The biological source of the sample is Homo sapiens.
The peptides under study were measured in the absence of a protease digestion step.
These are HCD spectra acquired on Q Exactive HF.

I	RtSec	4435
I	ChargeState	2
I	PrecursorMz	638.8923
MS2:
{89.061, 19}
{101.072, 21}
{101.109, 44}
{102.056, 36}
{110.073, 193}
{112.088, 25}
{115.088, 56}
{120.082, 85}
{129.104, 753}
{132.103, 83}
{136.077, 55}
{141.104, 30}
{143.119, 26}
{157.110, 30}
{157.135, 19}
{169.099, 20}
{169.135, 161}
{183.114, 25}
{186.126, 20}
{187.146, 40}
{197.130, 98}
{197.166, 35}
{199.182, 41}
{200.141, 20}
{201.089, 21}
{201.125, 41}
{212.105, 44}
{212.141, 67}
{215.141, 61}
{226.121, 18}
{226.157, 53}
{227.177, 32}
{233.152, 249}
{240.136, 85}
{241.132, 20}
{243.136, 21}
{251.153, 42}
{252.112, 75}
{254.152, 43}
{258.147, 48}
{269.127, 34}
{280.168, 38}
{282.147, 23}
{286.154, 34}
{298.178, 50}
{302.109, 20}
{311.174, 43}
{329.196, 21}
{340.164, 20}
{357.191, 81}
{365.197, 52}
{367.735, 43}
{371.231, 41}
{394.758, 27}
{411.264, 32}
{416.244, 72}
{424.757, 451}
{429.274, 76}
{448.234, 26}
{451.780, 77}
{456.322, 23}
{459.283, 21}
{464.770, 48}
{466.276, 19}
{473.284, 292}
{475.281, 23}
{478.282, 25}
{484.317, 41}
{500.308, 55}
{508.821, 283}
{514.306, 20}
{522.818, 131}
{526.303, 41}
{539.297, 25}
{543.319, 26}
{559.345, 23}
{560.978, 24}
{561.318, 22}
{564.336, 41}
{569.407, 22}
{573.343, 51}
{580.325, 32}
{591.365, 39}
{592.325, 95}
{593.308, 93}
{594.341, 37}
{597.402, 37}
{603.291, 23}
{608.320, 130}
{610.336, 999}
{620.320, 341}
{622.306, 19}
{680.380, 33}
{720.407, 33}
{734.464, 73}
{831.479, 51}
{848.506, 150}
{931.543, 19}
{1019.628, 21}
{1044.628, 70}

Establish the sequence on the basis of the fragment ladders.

Precursor: m/z 638.8923; charge: 2+; neutral mass: 1275.770 Da.

Here is the y series, read from the C-terminus and starting from water plus a proton (19.018):
y1 132.103: +113.085 = L/I
y2 233.152: +101.049 = T
y4 429.274: +196.122 = maybe P + V; order not shown
y5 543.319: +114.045 = N
y6 680.380: +137.061 = H
y 1019.628: +339.248 = a stretch that the mass alone does not identify
How far from the last y ion to MH+? 257.15 = maybe E + K, or R + T; order not shown

The b series is read from the N-terminus and starts from a proton (1.007):
b2 258.147: +257.140 = maybe E + K, or R + T; order not shown
b3 371.231: +113.084 = L/I
b4 484.317: +113.086 = L/I
b5 597.402: +113.085 = L/I
b6 734.464: +137.062 = H
b7 848.506: +114.042 = N
b9 1044.628: +196.122 = maybe P + V; order not shown
Remainder from the last b ion to MH+ minus water: 214.14 = maybe L/I + T; order not shown

Combined: (257.140 Da)LLLHN(196.122 Da)TL. These steps give only the mass of each gap. L is written for L/I.

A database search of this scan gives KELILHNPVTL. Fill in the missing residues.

KE accounts for the 257.140 gap (calc. 257.138).
PV accounts for the 196.122 gap (calc. 196.121).
Total: 1275.755 Da calculated, 1275.770 Da from the precursor.

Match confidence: confident
Interpreted peaks: [(132.103, "y1"), (233.152, "y2"), (429.274, "y4"), (543.319, "y5"), (680.380, "y6"), (1019.628, "y9"), (258.147, "b2"), (371.231, "b3"), (484.317, "b4"), (597.402, "b5"), (734.464, "b6"), (367.735, "b6++"), (848.506, "b7"), (424.757, "b7++"), (473.284, "b8++"), (1044.628, "b9"), (522.818, "b9++"), (573.343, "b10++"), (215.141, "y2-H2O"), (411.264, "y4-H2O"), (240.136, "b2-H2O"), (831.479, "b7-NH3"), (416.244, "b7-NH3++"), (464.770, "b8-NH3++"), (514.306, "b9-NH3++"), (564.336, "b10-H2O++"), (101.109, "a1"), (456.322, "a4"), (569.407, "a5"), (280.168, "int(PVT-H2O)"), (298.178, "int(PVT)"), (311.174, "int(NPV)"), (365.197, "int(LHN)"), (448.234, "int(HNPV)"), (478.282, "int(ILHN)"), (102.056, "Imm-E"), (110.073, "Imm-H")]